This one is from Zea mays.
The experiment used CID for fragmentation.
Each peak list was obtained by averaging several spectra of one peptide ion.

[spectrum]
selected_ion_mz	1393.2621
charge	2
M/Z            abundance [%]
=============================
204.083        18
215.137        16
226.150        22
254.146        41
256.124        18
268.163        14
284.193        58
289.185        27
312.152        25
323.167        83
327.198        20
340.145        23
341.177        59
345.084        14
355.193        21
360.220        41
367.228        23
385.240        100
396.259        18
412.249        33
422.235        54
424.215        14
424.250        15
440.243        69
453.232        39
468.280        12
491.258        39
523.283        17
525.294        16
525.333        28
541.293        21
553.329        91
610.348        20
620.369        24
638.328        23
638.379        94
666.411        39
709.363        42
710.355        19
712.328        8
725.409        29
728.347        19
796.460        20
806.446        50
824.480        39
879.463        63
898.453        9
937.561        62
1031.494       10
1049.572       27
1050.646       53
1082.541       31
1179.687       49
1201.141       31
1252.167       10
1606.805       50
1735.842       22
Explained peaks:
ion	m/z
y3 +AAK	289.19
y4 +A	360.22
y5 +M	491.26
y6 +F	638.33
y7 +A	709.36
y9 +GL	879.46
y11 +GI	1049.57
y17	1606.81
y18 +E	1735.84
y25++	1201.14
b3 +GLI	284.19
b4 +T	385.24
b7 +PGV	638.38
b8 +S	725.41
b9 +V	824.48
b10 +L	937.56
b11 +I	1050.65
b12 +E	1179.69
b4-H2O	367.23
b7-H2O	620.37
internal IT	215.14
internal PGV	254.15
internal TPG	256.12
internal PGVS	341.18
internal TPGV	355.19
internal PGVSV	440.24
internal PGVSVL	553.33
y7 isotope	710.36
Possible sequences:
#1 GLITPGVSVLIEPTSGNTGIGLAFMAAAK: 99%
Chemical formula: C125H209N31O38S | Theoretical neutral mass: 2784.5096 Da | Intensity explained: 64% | From protein: Cysteine synthase (P80608) | Protein's organism: Zea mays | Order not fixed by the main ion series: G1-I3, P5-V7, P13-T18, G19-I20, G21-L22, A27-K29